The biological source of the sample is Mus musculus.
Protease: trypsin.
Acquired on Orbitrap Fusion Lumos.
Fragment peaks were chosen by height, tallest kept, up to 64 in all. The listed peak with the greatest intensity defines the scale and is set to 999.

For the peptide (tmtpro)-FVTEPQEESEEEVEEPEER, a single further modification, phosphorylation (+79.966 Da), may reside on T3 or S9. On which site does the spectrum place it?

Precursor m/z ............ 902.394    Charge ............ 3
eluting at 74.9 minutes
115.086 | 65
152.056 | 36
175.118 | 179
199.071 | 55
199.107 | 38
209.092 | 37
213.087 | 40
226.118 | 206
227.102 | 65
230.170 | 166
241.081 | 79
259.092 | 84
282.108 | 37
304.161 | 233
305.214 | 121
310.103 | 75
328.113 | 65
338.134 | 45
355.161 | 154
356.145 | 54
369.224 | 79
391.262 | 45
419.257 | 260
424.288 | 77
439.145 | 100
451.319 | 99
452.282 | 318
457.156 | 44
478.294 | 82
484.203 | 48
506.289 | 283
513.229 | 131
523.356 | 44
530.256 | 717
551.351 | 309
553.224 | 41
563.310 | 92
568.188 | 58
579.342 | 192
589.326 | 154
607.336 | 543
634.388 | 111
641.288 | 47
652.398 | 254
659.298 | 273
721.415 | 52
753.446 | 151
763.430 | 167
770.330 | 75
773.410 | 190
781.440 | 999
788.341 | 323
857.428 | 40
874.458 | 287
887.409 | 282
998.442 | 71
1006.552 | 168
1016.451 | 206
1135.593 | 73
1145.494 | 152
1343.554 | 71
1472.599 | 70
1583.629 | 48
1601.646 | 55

The modification is placed on S9, which gives (tmtpro)-FVTEPQEES(ph)EEEVEEPEER. Localization to S9 is in line with b3 at 652.398, b4 at 781.440 and b6 at 1006.552; localization to T3 is not.

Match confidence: high
Peaks accounted for:
- y1, 175.118
- int(EP-CO), 199.107
- int(EP-H2O), 209.092
- int(PQ), 226.118
- int(EP), 227.102
- int(EE-H2O), 241.081
- int(EE), 259.092
- y2, 304.161
- intact tag, 305.214
- int(EEP-H2O), 338.134
- int(EPQ), 355.161
- int(EEP), 356.145
- a1, 424.288
- b1, 452.282
- int(EPQE), 484.203
- y4-NH3, 513.229
- a2, 523.356
- y4, 530.256
- b2, 551.351
- b3-H2O, 634.388
- y5-H2O, 641.288
- b3, 652.398
- y5, 659.298
- a4, 753.446
- b4-H2O, 763.430
- y6-H2O, 770.330
- b4, 781.440
- y6, 788.341
- y7, 887.409
- y8-H2O, 998.442
- b6, 1006.552
- y8, 1016.451
- b7, 1135.593
- y9, 1145.494
- y11-H3PO4, 1343.554
- y12-H3PO4, 1472.599
- y13-H3PO4, 1601.646